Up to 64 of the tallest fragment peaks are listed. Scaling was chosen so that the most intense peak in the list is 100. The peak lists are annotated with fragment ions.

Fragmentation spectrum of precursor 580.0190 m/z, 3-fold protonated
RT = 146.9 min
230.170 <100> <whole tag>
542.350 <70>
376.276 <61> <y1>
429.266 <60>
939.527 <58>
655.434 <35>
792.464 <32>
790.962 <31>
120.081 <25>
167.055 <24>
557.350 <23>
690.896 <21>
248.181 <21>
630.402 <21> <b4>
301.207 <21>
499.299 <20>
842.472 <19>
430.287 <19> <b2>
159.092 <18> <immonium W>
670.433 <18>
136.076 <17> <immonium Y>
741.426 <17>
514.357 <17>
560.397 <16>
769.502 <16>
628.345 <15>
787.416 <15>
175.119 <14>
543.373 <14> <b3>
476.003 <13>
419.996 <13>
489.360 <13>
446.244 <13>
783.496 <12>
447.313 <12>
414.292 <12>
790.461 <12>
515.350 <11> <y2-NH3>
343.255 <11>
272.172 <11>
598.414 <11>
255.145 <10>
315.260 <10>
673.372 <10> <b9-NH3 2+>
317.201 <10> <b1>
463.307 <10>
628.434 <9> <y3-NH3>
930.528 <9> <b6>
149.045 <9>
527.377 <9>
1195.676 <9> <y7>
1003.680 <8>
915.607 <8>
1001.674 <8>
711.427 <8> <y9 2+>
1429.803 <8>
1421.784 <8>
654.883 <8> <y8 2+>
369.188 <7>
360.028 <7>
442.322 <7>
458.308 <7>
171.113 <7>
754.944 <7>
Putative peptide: (tmt)-SLISWNYLRK(tmt)
Confidence: 0.99
Alternatives: n/a
Modifications: a TMT 6/10/11-plex tag on the N-terminus and a TMT 6/10/11-plex tag on K10
Calculated monoisotopic mass: 1737.0343 Da
Precursor error: +0.5 ppm
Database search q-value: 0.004
Source protein: Microtubule-actin cross-linking factor 1, isoforms 1/2/3/4/5 (MACF1, Q9UPN3)
Residues: 956-965
Protein's organism: Homo sapiens
Observed mass: 1737.035 Da
Order taken from the database: W5-N6, Y7-R9

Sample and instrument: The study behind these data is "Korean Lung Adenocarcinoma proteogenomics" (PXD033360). The sample is from Homo sapiens. The sample: material: lung tissue; clinical group: never-smoker lung adenocarcinoma without EGFR or ALK alteration; extract: tryptic peptides, high-pH reversed-phase fraction, global proteome; fraction: 10. The peptides come from proteins digested with trypsin. Data were collected with HCD fragmentation on Q Exactive.